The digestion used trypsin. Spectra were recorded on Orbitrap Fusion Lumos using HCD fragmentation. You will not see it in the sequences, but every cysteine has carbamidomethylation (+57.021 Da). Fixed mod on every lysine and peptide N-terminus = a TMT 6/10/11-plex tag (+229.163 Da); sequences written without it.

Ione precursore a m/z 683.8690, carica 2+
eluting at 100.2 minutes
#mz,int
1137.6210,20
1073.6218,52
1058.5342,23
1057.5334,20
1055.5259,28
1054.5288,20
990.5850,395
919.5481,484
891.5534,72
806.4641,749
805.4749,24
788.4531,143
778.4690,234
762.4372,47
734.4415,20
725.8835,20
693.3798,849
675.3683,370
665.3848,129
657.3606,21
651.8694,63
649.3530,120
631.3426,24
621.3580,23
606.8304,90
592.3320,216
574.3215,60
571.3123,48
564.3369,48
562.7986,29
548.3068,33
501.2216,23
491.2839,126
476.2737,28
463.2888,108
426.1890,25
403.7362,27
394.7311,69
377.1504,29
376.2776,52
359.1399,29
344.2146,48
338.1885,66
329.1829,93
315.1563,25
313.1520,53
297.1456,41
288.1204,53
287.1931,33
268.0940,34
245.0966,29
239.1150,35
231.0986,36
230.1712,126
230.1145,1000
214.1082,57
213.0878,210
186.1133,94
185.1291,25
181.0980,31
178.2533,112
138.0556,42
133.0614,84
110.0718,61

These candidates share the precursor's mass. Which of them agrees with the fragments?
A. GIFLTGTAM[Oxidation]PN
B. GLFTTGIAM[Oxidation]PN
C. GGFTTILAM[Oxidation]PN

C
Matches among the b and y ions: 7 for A, 8 for B and 12 for C.

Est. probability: 99%
Peak labels:
133.0614  y1
185.1291  int(LA)
213.0878  y2-NH3
230.1145  y2
230.1712  whole tag
245.0966  int(M[Oxidation]P)
287.1931  b1
313.1520  y3-CH4SO
344.2146  b2
359.1399  y3-H2O
377.1504  y3
463.2888  a3
491.2839  b3
564.3369  a4
574.3215  b4-H2O
592.3320  b4
651.8694  p-CH4SO^2
665.3848  a5
675.3683  b5-H2O
693.3798  b5
778.4690  a6
788.4531  b6-H2O
806.4641  b6
891.5534  a7
919.5481  b7
990.5850  b8
1073.6218  b9-CH4SO
1137.6210  b9